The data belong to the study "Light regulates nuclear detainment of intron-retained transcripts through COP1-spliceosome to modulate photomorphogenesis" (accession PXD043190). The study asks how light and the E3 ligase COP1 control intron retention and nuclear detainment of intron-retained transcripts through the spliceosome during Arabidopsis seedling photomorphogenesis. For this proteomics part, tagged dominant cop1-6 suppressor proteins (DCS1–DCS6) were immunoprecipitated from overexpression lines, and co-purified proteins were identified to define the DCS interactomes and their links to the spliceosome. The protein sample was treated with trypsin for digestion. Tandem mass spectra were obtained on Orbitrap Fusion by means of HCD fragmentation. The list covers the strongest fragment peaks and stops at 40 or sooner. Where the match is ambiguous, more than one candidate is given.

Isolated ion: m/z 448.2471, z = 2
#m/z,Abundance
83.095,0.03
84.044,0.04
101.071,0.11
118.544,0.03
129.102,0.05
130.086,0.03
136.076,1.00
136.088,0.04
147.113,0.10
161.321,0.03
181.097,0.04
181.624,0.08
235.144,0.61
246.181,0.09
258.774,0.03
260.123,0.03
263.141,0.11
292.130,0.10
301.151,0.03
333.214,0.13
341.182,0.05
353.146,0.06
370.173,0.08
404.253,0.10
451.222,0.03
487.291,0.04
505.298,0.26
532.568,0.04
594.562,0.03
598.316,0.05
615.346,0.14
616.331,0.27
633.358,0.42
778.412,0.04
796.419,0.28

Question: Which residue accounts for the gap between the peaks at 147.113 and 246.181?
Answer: The residue matching the gap of 99.068 is valine (V), residue mass 99.068.

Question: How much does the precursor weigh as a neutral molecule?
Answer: 894.480 Da, found by subtracting 1.00728 from the m/z and multiplying the difference by 2.

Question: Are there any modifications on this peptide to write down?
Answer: No, none to report.

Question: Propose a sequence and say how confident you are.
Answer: VYQTASVK [99%]

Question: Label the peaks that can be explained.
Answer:
- 84.044: imm(Q-NH3)
- 101.071: imm(Q)
- 129.102: y1-H2O
- 130.086: y1-NH3
- 136.076: imm(Y)
- 147.113: y1
- 235.144: a2
- 246.181: y2
- 260.123: internal TAS
- 263.141: b2
- 292.130: internal YQ
- 301.151: internal QTA
- 333.214: y3
- 404.253: y4
- 487.291: y5-H2O
- 505.298: y5
- 615.346: y6-H2O
- 616.331: y6-NH3
- 633.358: y6
- 778.412: y7-H2O
- 796.419: y7

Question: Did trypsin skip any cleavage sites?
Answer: No missed sites.

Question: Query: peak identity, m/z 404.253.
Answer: The identity of the m/z 404.253 peak is y4: the last 4 residues (ASVK), charge 1+.

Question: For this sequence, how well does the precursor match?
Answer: Theory gives m/z 448.2478; the error is then -1.6 ppm.